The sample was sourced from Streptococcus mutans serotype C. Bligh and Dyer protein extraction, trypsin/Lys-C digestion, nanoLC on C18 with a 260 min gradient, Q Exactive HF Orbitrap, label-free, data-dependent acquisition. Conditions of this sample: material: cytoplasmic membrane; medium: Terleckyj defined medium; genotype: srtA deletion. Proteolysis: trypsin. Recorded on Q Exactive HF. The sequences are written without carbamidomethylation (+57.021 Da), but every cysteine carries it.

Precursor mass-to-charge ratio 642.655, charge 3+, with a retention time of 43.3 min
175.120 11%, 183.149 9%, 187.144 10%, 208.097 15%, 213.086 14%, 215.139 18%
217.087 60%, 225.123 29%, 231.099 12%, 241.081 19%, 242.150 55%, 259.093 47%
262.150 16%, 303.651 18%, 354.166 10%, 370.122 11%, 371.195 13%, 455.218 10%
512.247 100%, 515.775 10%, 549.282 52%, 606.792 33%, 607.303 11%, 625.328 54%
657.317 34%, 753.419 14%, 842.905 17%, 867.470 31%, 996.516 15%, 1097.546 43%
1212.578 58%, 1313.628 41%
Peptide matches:
1. LQEELTN[+0.9840]TENKISYSR	very high
Modified residues: deamidation on N7; Formula: C81H132N22O32; Bonds covered: 12 of 15; Source protein: LemA family protein (lemA, Q93D94); Residues: 119-134; Species: Streptococcus mutans; Neutral mass: 1924.943 Da
Ion assignments: 175.120 y1, 262.150 y2, 512.247 y4, 625.328 y5, 753.419 y6, 867.470 y7, 996.516 y8, 1097.546 y9, 549.282 y9(2+), 1212.578 y10, 606.792 y10(2+), 1313.628 y11, 657.317 y11(2+), 842.905 y14(2+), 242.150 b2, 371.195 b3, 225.123 b2-NH3, 354.166 b3-NH3, 187.144 internal LT-CO, 213.086 internal TE-H2O, 215.139 internal LT, 231.099 internal TE, 241.081 internal EE-H2O, 259.093 internal EE